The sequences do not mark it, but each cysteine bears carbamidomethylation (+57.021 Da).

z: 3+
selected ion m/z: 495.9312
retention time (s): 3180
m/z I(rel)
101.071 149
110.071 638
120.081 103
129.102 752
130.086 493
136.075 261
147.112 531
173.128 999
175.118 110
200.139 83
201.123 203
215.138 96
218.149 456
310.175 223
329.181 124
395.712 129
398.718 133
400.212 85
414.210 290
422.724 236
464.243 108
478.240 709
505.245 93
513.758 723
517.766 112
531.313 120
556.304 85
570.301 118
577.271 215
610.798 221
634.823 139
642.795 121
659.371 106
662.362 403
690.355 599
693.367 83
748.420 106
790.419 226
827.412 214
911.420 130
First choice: RFSEGLHQAIEAK
Estimated probability: 80%
Also possible: RFSEGLHQALEAK [15%]
Measured neutral mass: 1484.772 Da
Matched peaks (top candidate): 147.112: y1 | 218.149: y2 | 531.313: y5 | 659.371: y6 | 398.718: y7 2+ | 577.271: b5 | 690.355: b6 | 827.412: b7 | 414.210: b7 2+ | 478.240: b8 2+ | 513.758: b9 2+ | 570.301: b10 2+ | 634.823: b11 2+ | 129.102: y1-H2O | 130.086: y1-NH3 | 200.139: y2-H2O | 201.123: y2-NH3 | 329.181: y3-H2O | 505.245: b9-NH3 2+ | 662.362: a6 | 101.071: imm Q | 110.071: imm H | 120.081: imm F

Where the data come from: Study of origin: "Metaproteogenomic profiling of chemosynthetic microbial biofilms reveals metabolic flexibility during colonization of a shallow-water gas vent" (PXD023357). Metaproteogenomic study of filamentous chemosynthetic microbial biofilms at a shallow-water CO2/H2S gas vent, comparing a young biofilm (grown 4 days on glass slides) with an established filament community on rocks. One sample of each stage was analysed by label-free metaproteomics, with metagenomes used for protein identification. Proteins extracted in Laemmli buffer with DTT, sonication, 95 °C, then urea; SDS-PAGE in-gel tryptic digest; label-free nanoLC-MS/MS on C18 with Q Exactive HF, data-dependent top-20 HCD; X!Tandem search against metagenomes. Digested with trypsin.